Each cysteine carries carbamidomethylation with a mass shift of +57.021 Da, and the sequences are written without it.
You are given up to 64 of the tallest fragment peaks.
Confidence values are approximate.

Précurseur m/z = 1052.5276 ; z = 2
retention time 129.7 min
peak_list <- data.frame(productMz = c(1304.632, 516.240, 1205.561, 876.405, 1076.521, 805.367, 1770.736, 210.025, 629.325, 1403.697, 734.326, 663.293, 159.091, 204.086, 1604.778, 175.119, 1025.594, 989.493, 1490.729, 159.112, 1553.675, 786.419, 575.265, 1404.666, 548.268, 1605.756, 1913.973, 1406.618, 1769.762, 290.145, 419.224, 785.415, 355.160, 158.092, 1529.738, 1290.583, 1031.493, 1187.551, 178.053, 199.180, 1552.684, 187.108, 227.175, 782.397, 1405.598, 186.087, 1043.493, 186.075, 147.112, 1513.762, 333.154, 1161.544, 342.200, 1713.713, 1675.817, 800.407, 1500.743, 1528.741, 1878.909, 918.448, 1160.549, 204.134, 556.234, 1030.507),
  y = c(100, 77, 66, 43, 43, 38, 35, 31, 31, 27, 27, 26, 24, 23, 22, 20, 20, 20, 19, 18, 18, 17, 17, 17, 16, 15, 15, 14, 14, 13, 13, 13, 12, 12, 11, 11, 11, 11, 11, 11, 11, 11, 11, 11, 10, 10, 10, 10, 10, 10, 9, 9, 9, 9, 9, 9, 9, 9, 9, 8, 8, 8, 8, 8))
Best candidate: ILDSANSVVESLAAADESQGK
ID confidence: confident, 99%
Modifications: none; Precursor mass error: +3.6 ppm; Share of listed intensity explained: 48%; Bonds covered: 18 of 20; Neutral mass: 2103.041 Da; Stretches of unproven order: S18-Q19
Peak assignments:
147.11	y1
158.09	int. AN-CO
186.09	int. AN
187.11	y2-NH3
199.18	a2
204.13	y2
227.18	b2
342.20	b3
419.22	y4
548.27	y5
663.29	y6
734.33	y7
782.40	b8-H2O
800.41	b8
805.37	y8
876.41	y9
989.49	y10
1076.52	y11
1187.55	y12-H2O
1205.56	y12
1304.63	y13
1403.70	y14
1490.73	y15
1604.78	y16
1675.82	y17

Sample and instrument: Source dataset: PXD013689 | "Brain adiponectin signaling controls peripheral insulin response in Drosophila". Sample species: Drosophila melanogaster. Experimental condition: material: whole larvae lysate; extract: anti-Myc immunoprecipitation. Protease for the digest: trypsin. Mass spectrometer: Q Exactive.